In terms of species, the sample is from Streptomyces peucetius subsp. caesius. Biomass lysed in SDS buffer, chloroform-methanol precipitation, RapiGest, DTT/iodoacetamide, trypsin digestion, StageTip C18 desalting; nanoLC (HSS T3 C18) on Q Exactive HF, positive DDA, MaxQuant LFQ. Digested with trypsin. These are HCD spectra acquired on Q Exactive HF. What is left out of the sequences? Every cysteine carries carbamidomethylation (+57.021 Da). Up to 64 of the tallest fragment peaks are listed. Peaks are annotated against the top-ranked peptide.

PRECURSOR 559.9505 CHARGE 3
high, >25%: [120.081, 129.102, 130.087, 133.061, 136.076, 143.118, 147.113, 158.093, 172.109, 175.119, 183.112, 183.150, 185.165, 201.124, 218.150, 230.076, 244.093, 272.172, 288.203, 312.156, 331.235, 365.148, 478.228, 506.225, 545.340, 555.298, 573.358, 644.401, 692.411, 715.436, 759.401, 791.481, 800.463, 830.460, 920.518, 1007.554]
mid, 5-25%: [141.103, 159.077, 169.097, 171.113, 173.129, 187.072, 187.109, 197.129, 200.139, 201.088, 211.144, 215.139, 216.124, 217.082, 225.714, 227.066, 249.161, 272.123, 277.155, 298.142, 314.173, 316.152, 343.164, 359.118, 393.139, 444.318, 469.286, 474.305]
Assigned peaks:
147.11,y1
218.15,y2
331.24,y3
444.32,y4
573.36,y5
644.40,y6
715.44,y7
830.46,y8
230.08,b3
393.14,b4
506.23,b5
129.10,y1-H2O
130.09,y1-NH3
200.14,y2-H2O
201.12,y2-NH3
365.15,a4
478.23,a5
272.12,int. AAE
314.17,int. AEI
343.16,int. VDQ
359.12,int. DQD
136.08,immonium Y
Top candidate: GGDYLVDQDAAEILAK [very strong, 99%]
Share of listed intensity explained: 36%
Bonds covered: 11 of 15
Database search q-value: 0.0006
From protein: Succinate dehydrogenase flavoprotein subunit (sdhA, A0ABY6ICP4)
Location: 72-87
Species: Streptomyces peucetius
Observed mass: 1676.830 Da
Probable second peptide in the scan: ISEVFASLVR, 2+, precursor 560.82. Ions: y1 175.12, y4 474.31, y5 545.34, y6 692.41, y7 791.48, y8 920.52, y9 1007.55